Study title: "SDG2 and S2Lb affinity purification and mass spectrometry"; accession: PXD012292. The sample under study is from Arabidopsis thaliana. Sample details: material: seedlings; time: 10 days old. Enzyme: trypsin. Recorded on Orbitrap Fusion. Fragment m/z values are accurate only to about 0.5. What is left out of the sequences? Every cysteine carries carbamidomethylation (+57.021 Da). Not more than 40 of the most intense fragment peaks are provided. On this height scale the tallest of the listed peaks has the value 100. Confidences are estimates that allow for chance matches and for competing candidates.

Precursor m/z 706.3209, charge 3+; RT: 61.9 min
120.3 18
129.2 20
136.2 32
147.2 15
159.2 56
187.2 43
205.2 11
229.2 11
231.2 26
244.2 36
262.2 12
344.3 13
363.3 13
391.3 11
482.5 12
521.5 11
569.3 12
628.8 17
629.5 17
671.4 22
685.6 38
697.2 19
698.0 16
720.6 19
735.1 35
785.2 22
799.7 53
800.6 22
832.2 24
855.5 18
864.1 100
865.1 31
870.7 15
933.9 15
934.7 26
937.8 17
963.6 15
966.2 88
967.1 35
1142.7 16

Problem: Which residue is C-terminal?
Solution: That is lysine (K).

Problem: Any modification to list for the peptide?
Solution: Yes. What should be reported: oxidation on M17.

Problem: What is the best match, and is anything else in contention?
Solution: {"DAGFEEVIAEDRTDQFM[Oxidation]K": "99%"}

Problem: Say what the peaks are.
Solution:
| m/z | ion |
|---|---|
| 120.3 | imm. F |
| 129.2 | y1-18 |
| 147.2 | y1 |
| 159.2 | a2 |
| 187.2 | b2 |
| 244.2 | b3 |
| 391.3 | b4 |
| 569.3 | y4 |
| 628.8 | y10^2+ |
| 685.6 | y11^2+ |
| 735.1 | y12^2+ |
| 785.2 | y6 |
| 799.7 | y13^2+ |
| 864.1 | y14^2+ |
| 937.8 | y15^2+ |
| 966.2 | y16^2+ |

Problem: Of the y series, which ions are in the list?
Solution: y1, y4, y6, y10, y11, y12, y13, y14, y15 and y16.